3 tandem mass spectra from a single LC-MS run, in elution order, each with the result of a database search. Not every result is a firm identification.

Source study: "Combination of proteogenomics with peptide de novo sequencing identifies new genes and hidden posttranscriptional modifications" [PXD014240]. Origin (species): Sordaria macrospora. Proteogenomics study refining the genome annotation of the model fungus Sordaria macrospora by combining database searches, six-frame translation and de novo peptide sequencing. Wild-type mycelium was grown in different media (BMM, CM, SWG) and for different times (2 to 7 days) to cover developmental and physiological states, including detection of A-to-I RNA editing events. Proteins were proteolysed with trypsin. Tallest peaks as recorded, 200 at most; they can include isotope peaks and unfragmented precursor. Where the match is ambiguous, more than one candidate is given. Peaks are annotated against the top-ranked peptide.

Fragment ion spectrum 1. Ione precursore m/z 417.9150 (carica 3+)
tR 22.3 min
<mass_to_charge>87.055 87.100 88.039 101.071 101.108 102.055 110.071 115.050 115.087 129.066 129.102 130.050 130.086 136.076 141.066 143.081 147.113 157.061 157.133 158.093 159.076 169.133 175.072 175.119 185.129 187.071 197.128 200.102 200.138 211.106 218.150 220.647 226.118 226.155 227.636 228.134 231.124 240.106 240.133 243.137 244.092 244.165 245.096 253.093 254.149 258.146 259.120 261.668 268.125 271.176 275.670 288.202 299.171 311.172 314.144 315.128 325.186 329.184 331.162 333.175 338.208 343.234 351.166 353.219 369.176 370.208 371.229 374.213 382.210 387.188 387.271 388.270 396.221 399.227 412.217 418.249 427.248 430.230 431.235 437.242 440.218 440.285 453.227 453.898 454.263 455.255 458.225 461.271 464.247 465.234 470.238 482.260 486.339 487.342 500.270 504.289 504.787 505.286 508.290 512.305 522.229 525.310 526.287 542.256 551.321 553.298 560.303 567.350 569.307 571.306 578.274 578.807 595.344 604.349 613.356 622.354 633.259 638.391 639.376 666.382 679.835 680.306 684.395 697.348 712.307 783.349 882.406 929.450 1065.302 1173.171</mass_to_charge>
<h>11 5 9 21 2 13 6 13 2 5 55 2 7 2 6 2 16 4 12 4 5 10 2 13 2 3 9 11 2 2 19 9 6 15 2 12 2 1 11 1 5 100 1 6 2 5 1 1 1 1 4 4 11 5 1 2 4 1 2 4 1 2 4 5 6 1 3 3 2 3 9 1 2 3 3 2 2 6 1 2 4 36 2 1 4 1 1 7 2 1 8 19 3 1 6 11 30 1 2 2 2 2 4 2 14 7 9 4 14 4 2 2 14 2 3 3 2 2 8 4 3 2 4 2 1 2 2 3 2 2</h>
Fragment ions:
147.11  y1+
244.17  y2+
226.16  b2+
370.21  b4+
454.26  b9++
504.79  b10++
129.10  y1-H2O+
130.09  y1-NH3+
440.29  y4-H2O+
220.65  y4-H2O++
461.27  y9-H2O++
101.11  a1+
551.32  int PSGPLV
88.04  D immonium
505.29  b10++ iso1
Proposed peptides:
1. KPSGPLVDLTPK - 80%
2. none of these - 20%
Neutral mass: 1250.723 Da

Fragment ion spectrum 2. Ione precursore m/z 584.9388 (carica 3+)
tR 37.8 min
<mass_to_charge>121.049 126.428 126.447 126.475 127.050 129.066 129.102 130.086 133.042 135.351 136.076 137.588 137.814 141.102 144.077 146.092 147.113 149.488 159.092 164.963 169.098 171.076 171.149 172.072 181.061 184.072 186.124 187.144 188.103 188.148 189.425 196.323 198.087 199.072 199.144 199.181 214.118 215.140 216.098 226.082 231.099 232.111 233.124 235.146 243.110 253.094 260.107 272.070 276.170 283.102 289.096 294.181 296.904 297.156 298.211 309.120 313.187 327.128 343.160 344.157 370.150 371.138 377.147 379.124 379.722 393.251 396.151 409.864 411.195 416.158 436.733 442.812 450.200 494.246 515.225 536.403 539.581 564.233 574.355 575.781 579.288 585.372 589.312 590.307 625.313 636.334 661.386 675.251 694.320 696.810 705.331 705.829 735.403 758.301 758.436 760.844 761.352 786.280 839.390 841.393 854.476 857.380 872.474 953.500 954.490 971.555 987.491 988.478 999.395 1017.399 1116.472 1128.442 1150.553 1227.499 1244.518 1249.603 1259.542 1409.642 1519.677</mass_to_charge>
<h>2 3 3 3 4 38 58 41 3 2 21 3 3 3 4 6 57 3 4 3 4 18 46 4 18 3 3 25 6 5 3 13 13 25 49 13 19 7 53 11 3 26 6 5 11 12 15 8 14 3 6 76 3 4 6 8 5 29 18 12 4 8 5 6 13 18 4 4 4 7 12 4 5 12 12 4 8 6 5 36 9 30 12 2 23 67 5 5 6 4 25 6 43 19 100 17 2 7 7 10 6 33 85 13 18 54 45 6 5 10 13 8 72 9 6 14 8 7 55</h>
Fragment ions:
147.11  y1+
294.18  y2+
393.25  y3+
636.33  y5+
735.40  y6+
872.47  y7+
436.73  y7++
987.49  y8+
494.25  y8++
1150.55  y9+
575.78  y9++
1249.60  y10+
625.31  y10++
1409.64  y11+
705.33  y11++
216.10  b2+
344.16  b3+
129.10  y1-H2O+
130.09  y1-NH3+
276.17  y2-H2O+
696.81  y11-NH3++
1519.68  y12-H2O+
760.84  y12-NH3++
198.09  b2-H2O+
199.07  b2-NH3+
327.13  b3-NH3+
188.10  a2+
186.12  int VN-CO
214.12  int VN
232.11  int C[+57.0215]V-CO
243.11  int NQ
253.09  int DH
260.11  int C[+57.0215]V
289.10  int QC[+57.0215]
343.16  int VNE
416.16  int YDH
515.23  int VYDH
133.04  C(cam) immonium
136.08  Y immonium
705.83  y11++ iso1
761.35  y12-NH3++ iso1
Proposed peptides:
1. TNQC[+57.0215]VYDHVNEVFK - 99%
Modifications: carbamidomethylation on C4
Elemental formula: C76H113N21O25S
Explained intensity: 56%
Neutral mass: 1751.795 Da
Apparently also in the isolation window: VVVNPSGGLISK (2+), giving b2+ 199.14, b3+ 298.21, y6+ 574.36, y7+ 661.39, y8+ 758.44, y10+ 971.56

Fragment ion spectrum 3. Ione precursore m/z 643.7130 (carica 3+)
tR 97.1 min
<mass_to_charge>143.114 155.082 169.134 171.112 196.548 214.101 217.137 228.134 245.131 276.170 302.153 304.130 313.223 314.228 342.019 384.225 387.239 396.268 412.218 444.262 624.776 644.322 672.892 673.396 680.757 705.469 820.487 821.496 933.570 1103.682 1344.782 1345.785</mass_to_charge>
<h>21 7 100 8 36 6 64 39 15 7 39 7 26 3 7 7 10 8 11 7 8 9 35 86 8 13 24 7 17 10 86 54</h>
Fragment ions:
705.47  y6+
820.49  y7+
933.57  y8+
1103.68  y10+
1344.78  y13+
672.89  y13++
245.13  b2+
302.15  b3+
217.14  a2+
155.08  int PG
171.11  int GL
228.13  int GLG
276.17  int FK
412.22  int PGSGL
821.50  y7+ iso1
1345.79  y13+ iso1
Proposed peptides:
1. LMGLGLPGSGLLDAIVFKK - 90%
Modifications: none
Elemental formula: C90H153N21O23S
Explained intensity: 55%
Neutral mass: 1928.117 Da